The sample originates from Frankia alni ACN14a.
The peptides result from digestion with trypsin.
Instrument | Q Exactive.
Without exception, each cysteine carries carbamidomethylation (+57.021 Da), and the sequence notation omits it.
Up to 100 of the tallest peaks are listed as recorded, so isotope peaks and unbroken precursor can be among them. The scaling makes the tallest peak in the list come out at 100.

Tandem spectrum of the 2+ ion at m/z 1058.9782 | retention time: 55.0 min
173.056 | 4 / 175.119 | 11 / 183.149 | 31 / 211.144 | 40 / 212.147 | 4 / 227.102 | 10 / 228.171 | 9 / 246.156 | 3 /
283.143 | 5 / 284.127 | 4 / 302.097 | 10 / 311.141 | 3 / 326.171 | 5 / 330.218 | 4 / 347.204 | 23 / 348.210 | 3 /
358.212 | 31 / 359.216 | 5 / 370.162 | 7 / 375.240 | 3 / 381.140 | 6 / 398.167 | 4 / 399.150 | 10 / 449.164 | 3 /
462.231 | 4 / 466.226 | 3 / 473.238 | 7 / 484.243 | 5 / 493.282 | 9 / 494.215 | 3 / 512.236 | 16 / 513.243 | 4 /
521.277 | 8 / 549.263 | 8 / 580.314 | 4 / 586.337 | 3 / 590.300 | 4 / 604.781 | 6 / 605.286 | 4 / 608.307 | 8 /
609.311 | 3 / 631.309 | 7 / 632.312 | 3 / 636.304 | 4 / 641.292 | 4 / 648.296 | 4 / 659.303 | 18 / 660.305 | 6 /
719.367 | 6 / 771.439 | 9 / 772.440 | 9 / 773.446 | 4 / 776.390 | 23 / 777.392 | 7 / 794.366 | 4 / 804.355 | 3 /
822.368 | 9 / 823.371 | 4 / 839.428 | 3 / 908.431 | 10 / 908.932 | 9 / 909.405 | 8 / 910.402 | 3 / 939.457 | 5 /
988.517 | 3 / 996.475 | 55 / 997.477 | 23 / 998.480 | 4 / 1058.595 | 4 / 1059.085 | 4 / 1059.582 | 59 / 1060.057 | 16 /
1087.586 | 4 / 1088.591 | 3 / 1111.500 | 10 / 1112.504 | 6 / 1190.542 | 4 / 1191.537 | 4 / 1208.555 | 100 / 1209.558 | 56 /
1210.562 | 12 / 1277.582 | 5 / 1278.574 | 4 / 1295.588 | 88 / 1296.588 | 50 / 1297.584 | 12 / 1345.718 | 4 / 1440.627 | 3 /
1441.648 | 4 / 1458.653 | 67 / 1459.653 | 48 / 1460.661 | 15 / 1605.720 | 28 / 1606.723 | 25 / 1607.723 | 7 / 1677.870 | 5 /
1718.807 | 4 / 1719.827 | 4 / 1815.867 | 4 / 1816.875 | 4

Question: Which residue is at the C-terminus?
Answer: Arginine (R).

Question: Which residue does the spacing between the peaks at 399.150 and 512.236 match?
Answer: Between the peaks lies a gap of 113.086, matching leucine or isoleucine (L/I), for which the residue mass is 113.084.

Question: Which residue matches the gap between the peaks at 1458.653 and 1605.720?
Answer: With a residue mass of 147.068, phenylalanine (F) matches the gap of 147.067.

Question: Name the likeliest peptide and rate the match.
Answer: DGEPLFYSPN(deam)GYGGLSDTAR
Assignment confidence: secure

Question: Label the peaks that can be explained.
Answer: 173.056 (b2), 175.119 (y1), 183.149 (internal-PL-CO), 211.144 (internal-PL), 212.147 (internal-PL 13C), 227.102 (internal-EP), 246.156 (y2), 283.143 (internal-FY-CO), 302.097 (b3), 311.141 (internal-FY), 347.204 (y3), 348.210 (y3 13C), 358.212 (internal-PLF), 359.216 (internal-PLF 13C), 381.140 (b4-H2O), 399.150 (b4), 462.231 (y4), 484.243 (a5), 512.236 (b5), 513.243 (b5 13C), 521.277 (internal-PLFY), 549.263 (y5), 604.781 (y12^2+), 605.286 (y12^2+ 13C), 608.307 (internal-PLFYS), 609.311 (internal-PLFYS 13C), 631.309 (a6), 632.312 (a6 13C), 641.292 (b6-H2O), 648.296 (y13^2+), 659.303 (b6), 660.305 (b6 13C), 719.367 (y7), 776.390 (y8), 777.392 (y8 13C), 804.355 (b7-H2O), 822.368 (b7), 823.371 (b7 13C), 908.431 (y17^2+), 908.932 (y17^2+ 13C), 909.405 (b8), 910.402 (b8 13C), 939.457 (y9), 996.475 (y10), 997.477 (y10 13C), 998.480 (y10 13C2), 1111.500 (y11), 1112.504 (y11 13C), 1190.542 (y12-H2O), 1191.537 (y12-NH3), 1208.555 (y12), 1209.558 (y12 13C), 1210.562 (y12 13C2), 1277.582 (y13-H2O), 1295.588 (y13), 1296.588 (y13 13C), 1297.584 (y13 13C2), 1440.627 (y14-H2O), 1458.653 (y14), 1459.653 (y14 13C), 1460.661 (y14 13C2), 1605.720 (y15), 1606.723 (y15 13C), 1607.723 (y15 13C2), 1718.807 (y16), 1815.867 (y17), 1816.875 (y17 13C)

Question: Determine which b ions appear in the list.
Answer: b2, b3, b4, b5, b6, b7 and b8.